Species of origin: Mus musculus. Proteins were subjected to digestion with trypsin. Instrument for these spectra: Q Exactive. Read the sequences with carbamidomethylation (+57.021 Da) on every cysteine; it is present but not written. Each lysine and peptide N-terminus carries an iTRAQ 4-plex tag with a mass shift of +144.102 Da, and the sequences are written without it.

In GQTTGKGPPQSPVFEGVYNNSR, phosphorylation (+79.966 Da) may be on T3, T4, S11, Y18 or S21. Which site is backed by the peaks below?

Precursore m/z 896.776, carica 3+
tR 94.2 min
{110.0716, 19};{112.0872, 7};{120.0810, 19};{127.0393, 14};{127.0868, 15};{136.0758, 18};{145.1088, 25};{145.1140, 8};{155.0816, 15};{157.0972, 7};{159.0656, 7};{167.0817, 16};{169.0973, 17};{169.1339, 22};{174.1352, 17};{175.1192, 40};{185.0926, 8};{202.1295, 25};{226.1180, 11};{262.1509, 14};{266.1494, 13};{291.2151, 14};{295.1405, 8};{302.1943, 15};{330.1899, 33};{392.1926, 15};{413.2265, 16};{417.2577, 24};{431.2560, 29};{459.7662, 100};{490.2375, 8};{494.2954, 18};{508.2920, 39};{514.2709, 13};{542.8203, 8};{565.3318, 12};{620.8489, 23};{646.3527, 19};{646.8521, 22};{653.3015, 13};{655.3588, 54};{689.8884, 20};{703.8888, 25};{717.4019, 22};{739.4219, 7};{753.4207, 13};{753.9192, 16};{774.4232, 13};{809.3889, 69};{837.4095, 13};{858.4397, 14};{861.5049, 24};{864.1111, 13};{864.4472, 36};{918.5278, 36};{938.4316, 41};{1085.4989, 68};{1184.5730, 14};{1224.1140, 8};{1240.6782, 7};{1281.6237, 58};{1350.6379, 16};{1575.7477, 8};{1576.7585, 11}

Ion evidence (b7²⁺ at 459.7662, b8²⁺ at 508.2920 and b7 at 918.5278) fits S11, not T4. ion(s): y7 at 809.3889, y9 at 1085.4989 and y11 at 1281.6237 | fits: S11 | does not fit: Y18. The site that agrees with b7²⁺ at 459.7662, b8²⁺ at 508.2920 and b7 at 918.5278 is S11 and not T3. The modified site is S11, giving GQTTGKGPPQS[+79.9663]PVFEGVYNNSR.

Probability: 99%
What each peak is: immonium R-NH3 112.0872; immonium F 120.0810; int GP-CO 127.0868; immonium Y 136.0758; cleaved tag 145.1088; int GP 155.0816; int GV 157.0972; a1 174.1352; y1 175.1192; b1 202.1295; int PQ 226.1180; y2 262.1509; a2 302.1943; b2 330.1899; b3-H2O 413.2265; b6²⁺ 431.2560; b7²⁺ 459.7662; y4 490.2375; b8²⁺ 508.2920; b4-H2O 514.2709; b10²⁺ 620.8489; y5 653.3015; b11-H3PO4²⁺ 655.3588; b12-H3PO4²⁺ 703.8888; b13-H3PO4²⁺ 753.4207; b13-H3PO4²⁺+i 753.9192; y7 809.3889; b6 861.5049; p-H3PO4³⁺ 864.1111; p-H3PO4³⁺+i 864.4472; b7 918.5278; y8 938.4316; y9 1085.4989; y10 1184.5730; y11 1281.6237; y12-H3PO4 1350.6379; y14-H3PO4 1575.7477; y14-H3PO4+i 1576.7585